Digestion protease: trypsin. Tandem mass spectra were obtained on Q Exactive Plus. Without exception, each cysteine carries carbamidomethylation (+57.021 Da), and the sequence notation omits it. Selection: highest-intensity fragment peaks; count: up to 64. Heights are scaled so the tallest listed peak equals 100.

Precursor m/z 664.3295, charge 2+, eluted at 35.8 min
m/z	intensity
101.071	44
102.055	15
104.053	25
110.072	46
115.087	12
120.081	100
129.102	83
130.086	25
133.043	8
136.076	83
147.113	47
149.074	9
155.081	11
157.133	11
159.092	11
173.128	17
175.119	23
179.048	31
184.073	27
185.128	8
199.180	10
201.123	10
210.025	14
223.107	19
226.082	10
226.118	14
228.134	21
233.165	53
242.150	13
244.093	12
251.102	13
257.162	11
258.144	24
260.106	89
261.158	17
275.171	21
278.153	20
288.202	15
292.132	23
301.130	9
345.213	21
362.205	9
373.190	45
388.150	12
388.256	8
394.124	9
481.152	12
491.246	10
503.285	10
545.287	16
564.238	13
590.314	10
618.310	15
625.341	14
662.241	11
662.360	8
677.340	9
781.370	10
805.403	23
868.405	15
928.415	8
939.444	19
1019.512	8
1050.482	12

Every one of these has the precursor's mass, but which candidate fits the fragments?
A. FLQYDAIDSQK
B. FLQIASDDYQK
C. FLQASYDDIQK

C
Matches among the b and y ions: 6 for A, 4 for B and 9 for C.

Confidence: 99%
Interpreted peaks: 120.081 = immonium F | 136.076 = immonium Y | 129.102 = y1-H2O | 233.165 = a2 | 147.113 = y1 | 101.071 = immonium Q | 130.086 = y1-NH3 | 258.144 = y2-NH3 | 275.171 = y2 | 939.444 = y8 | 261.158 = b2 | 868.405 = y7 | 618.310 = y5 | 1050.482 = y9-NH3 | 257.162 = y2-H2O | 503.285 = y4 | 781.370 = y6 | 394.124 = int. YDD | 388.256 = y3